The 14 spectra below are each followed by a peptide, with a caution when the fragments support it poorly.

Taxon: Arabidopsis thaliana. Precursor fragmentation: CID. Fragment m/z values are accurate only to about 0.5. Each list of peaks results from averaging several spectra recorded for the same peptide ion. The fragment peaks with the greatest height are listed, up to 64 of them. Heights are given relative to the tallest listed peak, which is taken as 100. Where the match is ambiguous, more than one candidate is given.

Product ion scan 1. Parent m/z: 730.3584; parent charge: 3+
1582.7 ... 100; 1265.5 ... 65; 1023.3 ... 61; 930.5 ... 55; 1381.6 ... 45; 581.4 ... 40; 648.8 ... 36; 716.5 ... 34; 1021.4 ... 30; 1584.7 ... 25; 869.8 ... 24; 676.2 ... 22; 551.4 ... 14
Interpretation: (+304.21)-EFYGEGYDDSDK(+304.21)R - 90%
Stretches of unproven order: E1-F2, Y3-E5, G6-D8, D9-D11, K12-R13
Interpreted peaks:
1582.7 ... 100 b11; 1265.5 ... 65 b8; 1023.3 ... 61 unassigned; 930.5 ... 55 b5; 1381.6 ... 45 unassigned; 581.4 ... 40 b2; 648.8 ... 36 unassigned; 716.5 ... 34 a3; 1021.4 ... 30 y6-H2O; 1584.7 ... 25 unassigned; 869.8 ... 24 y12-H2O++ or y12-NH3++; 676.2 ... 22 unassigned; 551.4 ... 14 unassigned

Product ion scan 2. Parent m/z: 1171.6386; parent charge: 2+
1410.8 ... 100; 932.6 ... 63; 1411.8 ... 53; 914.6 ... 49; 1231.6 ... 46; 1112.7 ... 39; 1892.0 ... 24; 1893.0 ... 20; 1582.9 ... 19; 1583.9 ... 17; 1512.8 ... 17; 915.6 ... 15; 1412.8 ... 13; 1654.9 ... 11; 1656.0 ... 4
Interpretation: (+304.21)-EAALAATPSDSPTIFDK(+304.21) - 90%
Stretches of unproven order: E1-A5, A6-T7, P8-D10, S11-K17
Interpreted peaks:
1410.8 ... 100 y10; 932.6 ... 63 b7; 1411.8 ... 53 y10 isotope; 914.6 ... 49 b7-H2O; 1231.6 ... 46 b10; 1112.7 ... 39 unassigned; 1892.0 ... 24 b16 or y16-NH3; 1893.0 ... 20 unassigned; 1582.9 ... 19 y12; 1583.9 ... 17 y12 isotope; 1512.8 ... 17 unassigned; 915.6 ... 15 b7-H2O isotope; 1412.8 ... 13 unassigned; 1654.9 ... 11 unassigned; 1656.0 ... 4 unassigned

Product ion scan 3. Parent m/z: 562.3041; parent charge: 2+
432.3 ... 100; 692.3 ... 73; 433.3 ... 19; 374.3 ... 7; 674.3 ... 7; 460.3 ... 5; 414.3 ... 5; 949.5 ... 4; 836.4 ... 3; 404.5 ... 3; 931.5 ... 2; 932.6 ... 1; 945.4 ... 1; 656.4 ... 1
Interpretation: (+304.21)-SGGAN(+0.98)GSIR - 90%
Stretches of unproven order: S1-N5, G6-S7
Interpreted peaks:
432.3 ... 100 y4; 692.3 ... 73 b5; 433.3 ... 19 y4 isotope; 374.3 ... 7 unassigned; 674.3 ... 7 b5-H2O; 460.3 ... 5 unassigned; 414.3 ... 5 y4-H2O; 949.5 ... 4 b8; 836.4 ... 3 b7; 404.5 ... 3 unassigned; 931.5 ... 2 b8-H2O; 932.6 ... 1 unassigned; 945.4 ... 1 unassigned; 656.4 ... 1 unassigned

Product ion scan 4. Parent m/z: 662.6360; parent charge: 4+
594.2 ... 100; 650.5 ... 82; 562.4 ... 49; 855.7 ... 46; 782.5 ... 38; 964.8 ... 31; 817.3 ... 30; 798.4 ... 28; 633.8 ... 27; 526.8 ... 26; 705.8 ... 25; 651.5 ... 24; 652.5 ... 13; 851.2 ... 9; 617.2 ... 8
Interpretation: (+304.21)-LDDEIK(+304.21)SWLAFAAQK(+304.21) - 60%; something unlisted - 40%
Interpreted peaks:
594.2 ... 100 unassigned; 650.5 ... 82 y3; 562.4 ... 49 y2-NH3; 855.7 ... 46 unassigned; 782.5 ... 38 unassigned; 964.8 ... 31 unassigned; 817.3 ... 30 unassigned; 798.4 ... 28 b8++; 633.8 ... 27 unassigned; 526.8 ... 26 y7++; 705.8 ... 25 b7++ or y13+++; 651.5 ... 24 y3 isotope; 652.5 ... 13 unassigned; 851.2 ... 9 unassigned; 617.2 ... 8 unassigned

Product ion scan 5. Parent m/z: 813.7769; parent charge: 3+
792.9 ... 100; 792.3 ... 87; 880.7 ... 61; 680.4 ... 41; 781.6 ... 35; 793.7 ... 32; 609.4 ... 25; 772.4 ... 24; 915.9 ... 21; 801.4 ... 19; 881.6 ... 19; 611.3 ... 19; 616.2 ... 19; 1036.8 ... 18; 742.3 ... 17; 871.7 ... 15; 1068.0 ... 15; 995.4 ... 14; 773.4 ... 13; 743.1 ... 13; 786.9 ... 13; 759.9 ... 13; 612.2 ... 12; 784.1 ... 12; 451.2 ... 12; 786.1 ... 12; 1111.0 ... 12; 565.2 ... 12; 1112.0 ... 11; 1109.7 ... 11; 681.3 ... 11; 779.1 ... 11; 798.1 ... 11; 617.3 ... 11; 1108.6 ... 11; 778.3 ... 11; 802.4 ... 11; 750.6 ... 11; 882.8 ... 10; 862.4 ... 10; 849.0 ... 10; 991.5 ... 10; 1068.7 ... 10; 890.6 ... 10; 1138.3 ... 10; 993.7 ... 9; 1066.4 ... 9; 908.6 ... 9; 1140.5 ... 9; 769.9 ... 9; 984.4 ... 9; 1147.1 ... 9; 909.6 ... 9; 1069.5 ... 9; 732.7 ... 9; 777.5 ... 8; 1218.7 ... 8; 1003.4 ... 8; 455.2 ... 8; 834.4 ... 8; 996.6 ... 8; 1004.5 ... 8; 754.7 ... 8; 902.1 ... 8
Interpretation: (+304.21)-M(+15.99)IDPLVNDLAQHYTGK(+304.21) - 99%
Stretches of unproven order: M1-I2, V6-D8, A10-H12, T14-G15
Interpreted peaks:
792.9 ... 100 unassigned; 792.3 ... 87 unassigned; 880.7 ... 61 y13++; 680.4 ... 41 b3; 781.6 ... 35 unassigned; 793.7 ... 32 unassigned; 609.4 ... 25 y3; 772.4 ... 24 y4; 915.9 ... 21 b13++; 801.4 ... 19 unassigned; 881.6 ... 19 unassigned; 611.3 ... 19 y8++; 616.2 ... 19 unassigned; 1036.8 ... 18 unassigned; 742.3 ... 17 unassigned; 871.7 ... 15 unassigned; 1068.0 ... 15 unassigned; 995.4 ... 14 unassigned; 773.4 ... 13 y4 isotope; 743.1 ... 13 unassigned; 786.9 ... 13 unassigned; 759.9 ... 13 unassigned; 612.2 ... 12 unassigned; 784.1 ... 12 unassigned; 451.2 ... 12 y1; 786.1 ... 12 unassigned; 1111.0 ... 12 unassigned; 565.2 ... 12 b2; 1112.0 ... 11 unassigned; 1109.7 ... 11 unassigned; 681.3 ... 11 b3 isotope; 779.1 ... 11 unassigned; 798.1 ... 11 unassigned; 617.3 ... 11 unassigned; 1108.6 ... 11 y7; 778.3 ... 11 unassigned; 802.4 ... 11 unassigned; 750.6 ... 11 unassigned; 882.8 ... 10 unassigned; 862.4 ... 10 unassigned; 849.0 ... 10 unassigned; 991.5 ... 10 unassigned; 1068.7 ... 10 unassigned; 890.6 ... 10 b5; 1138.3 ... 10 unassigned; 993.7 ... 9 unassigned; 1066.4 ... 9 unassigned; 908.6 ... 9 unassigned; 1140.5 ... 9 unassigned; 769.9 ... 9 unassigned; 984.4 ... 9 unassigned; 1147.1 ... 9 unassigned; 909.6 ... 9 unassigned; 1069.5 ... 9 unassigned; 732.7 ... 9 unassigned; 777.5 ... 8 b4; 1218.7 ... 8 b8; 1003.4 ... 8 unassigned; 455.2 ... 8 unassigned; 834.4 ... 8 b12++; 996.6 ... 8 unassigned; 1004.5 ... 8 unassigned; 754.7 ... 8 unassigned; 902.1 ... 8 unassigned

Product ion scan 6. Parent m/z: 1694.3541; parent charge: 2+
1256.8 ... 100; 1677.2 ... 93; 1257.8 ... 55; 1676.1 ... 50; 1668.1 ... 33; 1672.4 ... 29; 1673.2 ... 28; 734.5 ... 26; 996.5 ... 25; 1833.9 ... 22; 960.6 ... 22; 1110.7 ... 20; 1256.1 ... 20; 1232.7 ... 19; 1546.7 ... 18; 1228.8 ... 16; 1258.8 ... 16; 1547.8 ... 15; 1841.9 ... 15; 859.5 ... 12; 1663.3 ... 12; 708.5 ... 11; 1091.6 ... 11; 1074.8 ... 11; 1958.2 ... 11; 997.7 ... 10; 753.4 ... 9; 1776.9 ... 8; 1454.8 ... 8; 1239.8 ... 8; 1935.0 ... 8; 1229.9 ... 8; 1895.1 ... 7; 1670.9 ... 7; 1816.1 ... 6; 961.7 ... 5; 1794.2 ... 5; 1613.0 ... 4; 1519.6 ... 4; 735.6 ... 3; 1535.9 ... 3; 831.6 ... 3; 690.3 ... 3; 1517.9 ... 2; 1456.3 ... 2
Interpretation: (+304.21)-TTSGTPFLFPTTGTGAWESALTNTLSPGDR - 60%; something unlisted - 40%
Interpreted peaks:
1256.8 ... 100 b9; 1677.2 ... 93 unassigned; 1257.8 ... 55 b9 isotope; 1676.1 ... 50 unassigned; 1668.1 ... 33 unassigned; 1672.4 ... 29 unassigned; 1673.2 ... 28 unassigned; 734.5 ... 26 b5-H2O; 996.5 ... 25 b7; 1833.9 ... 22 unassigned; 960.6 ... 22 y9; 1110.7 ... 20 unassigned; 1256.1 ... 20 unassigned; 1232.7 ... 19 unassigned; 1546.7 ... 18 y14; 1228.8 ... 16 a9; 1258.8 ... 16 unassigned; 1547.8 ... 15 y14 isotope; 1841.9 ... 15 b16; 859.5 ... 12 y8; 1663.3 ... 12 unassigned; 708.5 ... 11 unassigned; 1091.6 ... 11 b8-H2O; 1074.8 ... 11 unassigned; 1958.2 ... 11 unassigned; 997.7 ... 10 b7 isotope; 753.4 ... 9 unassigned; 1776.9 ... 8 unassigned; 1454.8 ... 8 b11; 1239.8 ... 8 unassigned; 1935.0 ... 8 unassigned; 1229.9 ... 8 unassigned; 1895.1 ... 7 unassigned; 1670.9 ... 7 unassigned; 1816.1 ... 6 unassigned; 961.7 ... 5 y9 isotope; 1794.2 ... 5 unassigned; 1613.0 ... 4 b13; 1519.6 ... 4 unassigned; 735.6 ... 3 b5-H2O isotope; 1535.9 ... 3 unassigned; 831.6 ... 3 b6-H2O; 690.3 ... 3 unassigned; 1517.9 ... 2 unassigned; 1456.3 ... 2 unassigned

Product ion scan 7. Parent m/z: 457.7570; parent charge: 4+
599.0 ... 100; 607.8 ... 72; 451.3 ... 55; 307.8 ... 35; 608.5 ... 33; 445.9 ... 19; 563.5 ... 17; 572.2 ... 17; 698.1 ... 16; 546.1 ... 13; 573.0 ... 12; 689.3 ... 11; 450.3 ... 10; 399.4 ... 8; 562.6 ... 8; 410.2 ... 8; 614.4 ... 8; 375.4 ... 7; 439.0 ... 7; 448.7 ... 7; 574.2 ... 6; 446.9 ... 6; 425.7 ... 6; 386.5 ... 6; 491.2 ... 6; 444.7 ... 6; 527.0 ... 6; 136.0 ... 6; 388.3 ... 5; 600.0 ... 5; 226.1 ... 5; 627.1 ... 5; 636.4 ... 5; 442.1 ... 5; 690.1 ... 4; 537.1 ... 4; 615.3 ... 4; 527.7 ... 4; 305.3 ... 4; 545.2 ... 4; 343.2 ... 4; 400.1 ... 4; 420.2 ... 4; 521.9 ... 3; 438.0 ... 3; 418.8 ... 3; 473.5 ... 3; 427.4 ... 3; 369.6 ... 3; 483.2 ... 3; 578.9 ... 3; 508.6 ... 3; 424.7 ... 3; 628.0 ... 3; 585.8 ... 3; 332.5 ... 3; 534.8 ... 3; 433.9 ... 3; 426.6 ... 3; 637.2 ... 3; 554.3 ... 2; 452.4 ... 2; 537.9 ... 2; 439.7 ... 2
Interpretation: (+304.21)-DAAEHTLTAYK(+304.21) - 99%
Stretches of unproven order: A3-T6, L7-T8
Interpreted peaks:
599.0 ... 100 b9-H2O++; 607.8 ... 72 b9++; 451.3 ... 55 y1; 307.8 ... 35 y2++; 608.5 ... 33 unassigned; 445.9 ... 19 unassigned; 563.5 ... 17 b8-H2O++; 572.2 ... 17 b8++; 698.1 ... 16 unassigned; 546.1 ... 13 unassigned; 573.0 ... 12 unassigned; 689.3 ... 11 b10++; 450.3 ... 10 y5++; 399.4 ... 8 unassigned; 562.6 ... 8 unassigned; 410.2 ... 8 unassigned; 614.4 ... 8 y2; 375.4 ... 7 unassigned; 439.0 ... 7 unassigned; 448.7 ... 7 unassigned; 574.2 ... 6 unassigned; 446.9 ... 6 unassigned; 425.7 ... 6 unassigned; 386.5 ... 6 unassigned; 491.2 ... 6 b2; 444.7 ... 6 unassigned; 527.0 ... 6 unassigned; 136.0 ... 6 imm. Y; 388.3 ... 5 unassigned; 600.0 ... 5 unassigned; 226.1 ... 5 unassigned; 627.1 ... 5 unassigned; 636.4 ... 5 unassigned; 442.1 ... 5 unassigned; 690.1 ... 4 unassigned; 537.1 ... 4 unassigned; 615.3 ... 4 unassigned; 527.7 ... 4 unassigned; 305.3 ... 4 unassigned; 545.2 ... 4 unassigned; 343.2 ... 4 unassigned; 400.1 ... 4 unassigned; 420.2 ... 4 b1; 521.9 ... 3 unassigned; 438.0 ... 3 unassigned; 418.8 ... 3 unassigned; 473.5 ... 3 unassigned; 427.4 ... 3 unassigned; 369.6 ... 3 unassigned; 483.2 ... 3 unassigned; 578.9 ... 3 unassigned; 508.6 ... 3 unassigned; 424.7 ... 3 unassigned; 628.0 ... 3 unassigned; 585.8 ... 3 unassigned; 332.5 ... 3 unassigned; 534.8 ... 3 unassigned; 433.9 ... 3 unassigned; 426.6 ... 3 unassigned; 637.2 ... 3 unassigned; 554.3 ... 2 unassigned; 452.4 ... 2 y1 isotope; 537.9 ... 2 unassigned; 439.7 ... 2 unassigned

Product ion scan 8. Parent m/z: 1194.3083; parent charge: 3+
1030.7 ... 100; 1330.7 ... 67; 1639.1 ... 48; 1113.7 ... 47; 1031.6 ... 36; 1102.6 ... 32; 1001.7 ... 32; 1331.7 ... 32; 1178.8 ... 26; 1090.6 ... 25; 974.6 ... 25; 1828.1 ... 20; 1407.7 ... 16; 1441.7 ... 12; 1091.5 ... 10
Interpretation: (+304.21)-LEIELAEVEMPGLVSC(+57.02)VTEFGPSQPLK(+304.21) - 60%; something unlisted - 40%
Interpreted peaks:
1030.7 ... 100 y7; 1330.7 ... 67 b9; 1639.1 ... 48 unassigned; 1113.7 ... 47 unassigned; 1031.6 ... 36 y7 isotope; 1102.6 ... 32 b7; 1001.7 ... 32 unassigned; 1331.7 ... 32 b9 isotope; 1178.8 ... 26 unassigned; 1090.6 ... 25 unassigned; 974.6 ... 25 y15-H2O++; 1828.1 ... 20 b14; 1407.7 ... 16 y10; 1441.7 ... 12 unassigned; 1091.5 ... 10 unassigned

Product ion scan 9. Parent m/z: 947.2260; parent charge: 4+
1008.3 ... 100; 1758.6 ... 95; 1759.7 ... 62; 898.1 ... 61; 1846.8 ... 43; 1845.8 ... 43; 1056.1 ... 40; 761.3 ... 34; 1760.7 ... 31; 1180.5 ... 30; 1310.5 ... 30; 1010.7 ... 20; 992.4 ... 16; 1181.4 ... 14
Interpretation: (+304.21)-YRPAVPILSVVVPVMTTDSFDWSC(+57.02)SDESPAR - 60%; something unlisted - 40%
Interpreted peaks:
1008.3 ... 100 y9; 1758.6 ... 95 unassigned; 1759.7 ... 62 unassigned; 898.1 ... 61 b14++; 1846.8 ... 43 unassigned; 1845.8 ... 43 unassigned; 1056.1 ... 40 b17-H2O++ or b17-NH3++; 761.3 ... 34 y7; 1760.7 ... 31 unassigned; 1180.5 ... 30 unassigned; 1310.5 ... 30 unassigned; 1010.7 ... 20 unassigned; 992.4 ... 16 unassigned; 1181.4 ... 14 unassigned

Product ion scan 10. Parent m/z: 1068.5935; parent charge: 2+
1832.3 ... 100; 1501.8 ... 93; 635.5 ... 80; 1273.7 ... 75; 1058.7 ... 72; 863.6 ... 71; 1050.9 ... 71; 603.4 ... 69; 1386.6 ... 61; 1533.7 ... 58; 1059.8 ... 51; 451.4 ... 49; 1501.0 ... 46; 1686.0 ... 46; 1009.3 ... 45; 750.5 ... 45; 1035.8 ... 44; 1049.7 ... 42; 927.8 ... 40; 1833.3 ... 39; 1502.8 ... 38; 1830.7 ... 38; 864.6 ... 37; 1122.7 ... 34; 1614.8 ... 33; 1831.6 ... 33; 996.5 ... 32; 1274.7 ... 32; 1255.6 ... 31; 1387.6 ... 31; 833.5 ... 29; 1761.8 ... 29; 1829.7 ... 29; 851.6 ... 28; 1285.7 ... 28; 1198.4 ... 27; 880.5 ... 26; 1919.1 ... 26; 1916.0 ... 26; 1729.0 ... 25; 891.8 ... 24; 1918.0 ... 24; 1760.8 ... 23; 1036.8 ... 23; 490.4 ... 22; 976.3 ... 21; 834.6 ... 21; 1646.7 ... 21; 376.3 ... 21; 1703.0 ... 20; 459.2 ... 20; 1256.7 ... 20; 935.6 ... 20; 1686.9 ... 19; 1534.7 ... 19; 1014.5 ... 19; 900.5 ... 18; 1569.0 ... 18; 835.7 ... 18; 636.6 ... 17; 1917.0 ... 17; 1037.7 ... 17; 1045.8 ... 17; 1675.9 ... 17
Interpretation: (+304.21)-ANIFTYSGDLDLAK(+304.21) - 99%
Stretches of unproven order: F4-T5, G8-D9, L10-D11
Interpreted peaks:
1832.3 ... 100 unassigned; 1501.8 ... 93 b11; 635.5 ... 80 y3; 1273.7 ... 75 b9; 1058.7 ... 72 unassigned; 863.6 ... 71 y5; 1050.9 ... 71 unassigned; 603.4 ... 69 b3; 1386.6 ... 61 y10 or b10; 1533.7 ... 58 y11; 1059.8 ... 51 unassigned; 451.4 ... 49 y1; 1501.0 ... 46 unassigned; 1686.0 ... 46 b13; 1009.3 ... 45 unassigned; 750.5 ... 45 y4 or b4; 1035.8 ... 44 y7; 1049.7 ... 42 unassigned; 927.8 ... 40 unassigned; 1833.3 ... 39 unassigned; 1502.8 ... 38 b11 isotope; 1830.7 ... 38 unassigned; 864.6 ... 37 y5 isotope; 1122.7 ... 34 y8; 1614.8 ... 33 b12; 1831.6 ... 33 unassigned; 996.5 ... 32 b6-H2O; 1274.7 ... 32 b9 isotope; 1255.6 ... 31 unassigned; 1387.6 ... 31 unassigned; 833.5 ... 29 b5-H2O; 1761.8 ... 29 y13 isotope; 1829.7 ... 29 unassigned; 851.6 ... 28 b5; 1285.7 ... 28 y9; 1198.4 ... 27 unassigned; 880.5 ... 26 unassigned; 1919.1 ... 26 unassigned; 1916.0 ... 26 unassigned; 1729.0 ... 25 unassigned; 891.8 ... 24 unassigned; 1918.0 ... 24 unassigned; 1760.8 ... 23 y13; 1036.8 ... 23 y7 isotope; 490.4 ... 22 b2; 976.3 ... 21 unassigned; 834.6 ... 21 unassigned; 1646.7 ... 21 unassigned; 376.3 ... 21 b1; 1703.0 ... 20 unassigned; 459.2 ... 20 unassigned; 1256.7 ... 20 unassigned; 935.6 ... 20 unassigned; 1686.9 ... 19 b13 isotope; 1534.7 ... 19 y11 isotope; 1014.5 ... 19 b6; 900.5 ... 18 unassigned; 1569.0 ... 18 unassigned; 835.7 ... 18 unassigned; 636.6 ... 17 y3 isotope; 1917.0 ... 17 unassigned; 1037.7 ... 17 unassigned; 1045.8 ... 17 unassigned; 1675.9 ... 17 unassigned

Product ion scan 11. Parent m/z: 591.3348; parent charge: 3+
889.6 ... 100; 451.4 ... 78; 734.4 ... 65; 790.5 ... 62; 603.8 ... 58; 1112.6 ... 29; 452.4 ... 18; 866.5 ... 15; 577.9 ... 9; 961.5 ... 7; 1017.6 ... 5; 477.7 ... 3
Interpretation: (+304.21)-GLSDLVTDTDK(+304.21) - 90%
Stretches of unproven order: G1-L5, T7-T9
Interpreted peaks:
889.6 ... 100 b6; 451.4 ... 78 y1; 734.4 ... 65 unassigned; 790.5 ... 62 b5; 603.8 ... 58 b9++; 1112.6 ... 29 unassigned; 452.4 ... 18 y1 isotope; 866.5 ... 15 y5-NH3; 577.9 ... 9 unassigned; 961.5 ... 7 unassigned; 1017.6 ... 5 unassigned; 477.7 ... 3 unassigned

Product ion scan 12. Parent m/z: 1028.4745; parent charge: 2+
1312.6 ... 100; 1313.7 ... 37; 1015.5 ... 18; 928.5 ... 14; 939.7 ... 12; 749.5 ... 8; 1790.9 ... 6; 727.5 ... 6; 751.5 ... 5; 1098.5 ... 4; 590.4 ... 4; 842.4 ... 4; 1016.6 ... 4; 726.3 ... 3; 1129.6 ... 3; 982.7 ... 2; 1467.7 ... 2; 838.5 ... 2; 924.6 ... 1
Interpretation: (+304.21)-DYC(+57.02)GQLGVDPGPNLSC(+57.02) - 90%
Stretches of unproven order: D1-C3, G4-Q5, V8-D9, P10-G11, P12-L14, S15-C16
Interpreted peaks:
1312.6 ... 100 b9; 1313.7 ... 37 y13; 1015.5 ... 18 y10; 928.5 ... 14 b5; 939.7 ... 12 unassigned; 749.5 ... 8 unassigned; 1790.9 ... 6 b14; 727.5 ... 6 y7-NH3; 751.5 ... 5 unassigned; 1098.5 ... 4 b7; 590.4 ... 4 y5; 842.4 ... 4 y8-NH3; 1016.6 ... 4 y10 isotope; 726.3 ... 3 unassigned; 1129.6 ... 3 unassigned; 982.7 ... 2 unassigned; 1467.7 ... 2 unassigned; 838.5 ... 2 unassigned; 924.6 ... 1 unassigned

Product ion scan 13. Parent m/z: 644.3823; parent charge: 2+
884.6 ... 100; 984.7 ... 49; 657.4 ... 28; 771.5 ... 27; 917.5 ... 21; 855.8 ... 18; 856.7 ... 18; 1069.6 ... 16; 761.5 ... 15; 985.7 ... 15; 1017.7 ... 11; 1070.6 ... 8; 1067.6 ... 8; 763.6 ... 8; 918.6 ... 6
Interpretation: (+304.21)-VLDEGVVPR - 99%
Stretches of unproven order: D3-E4, G5-V6, V7-R9
Interpreted peaks:
884.6 ... 100 y8; 984.7 ... 49 unassigned; 657.4 ... 28 unassigned; 771.5 ... 27 y7; 917.5 ... 21 b6; 855.8 ... 18 unassigned; 856.7 ... 18 unassigned; 1069.6 ... 16 unassigned; 761.5 ... 15 b4; 985.7 ... 15 unassigned; 1017.7 ... 11 unassigned; 1070.6 ... 8 unassigned; 1067.6 ... 8 unassigned; 763.6 ... 8 unassigned; 918.6 ... 6 b6 isotope

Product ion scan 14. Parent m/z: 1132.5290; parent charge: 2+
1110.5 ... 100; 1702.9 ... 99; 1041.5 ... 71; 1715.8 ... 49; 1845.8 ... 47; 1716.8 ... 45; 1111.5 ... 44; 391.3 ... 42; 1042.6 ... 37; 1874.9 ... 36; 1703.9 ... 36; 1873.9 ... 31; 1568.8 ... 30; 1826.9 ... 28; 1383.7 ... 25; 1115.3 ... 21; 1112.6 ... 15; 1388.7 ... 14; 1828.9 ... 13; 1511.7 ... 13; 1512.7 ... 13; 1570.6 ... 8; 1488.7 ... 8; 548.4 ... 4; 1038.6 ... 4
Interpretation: (+304.21)-DEGFEEVLYTVDGDESR - 90%
Stretches of unproven order: D1-E2, G3-F4, E5-V7, Y9-D14, E15-R17
Interpreted peaks:
1110.5 ... 100 b7; 1702.9 ... 99 unassigned; 1041.5 ... 71 y9; 1715.8 ... 49 y15; 1845.8 ... 47 unassigned; 1716.8 ... 45 y15 isotope; 1111.5 ... 44 b7 isotope; 391.3 ... 42 y3; 1042.6 ... 37 y9 isotope; 1874.9 ... 36 b14 isotope; 1703.9 ... 36 unassigned; 1873.9 ... 31 b14; 1568.8 ... 30 b11-H2O; 1826.9 ... 28 y16-H2O; 1383.7 ... 25 unassigned; 1115.3 ... 21 unassigned; 1112.6 ... 15 unassigned; 1388.7 ... 14 unassigned; 1828.9 ... 13 unassigned; 1511.7 ... 13 y13; 1512.7 ... 13 y13 isotope; 1570.6 ... 8 unassigned; 1488.7 ... 8 unassigned; 548.4 ... 4 unassigned; 1038.6 ... 4 unassigned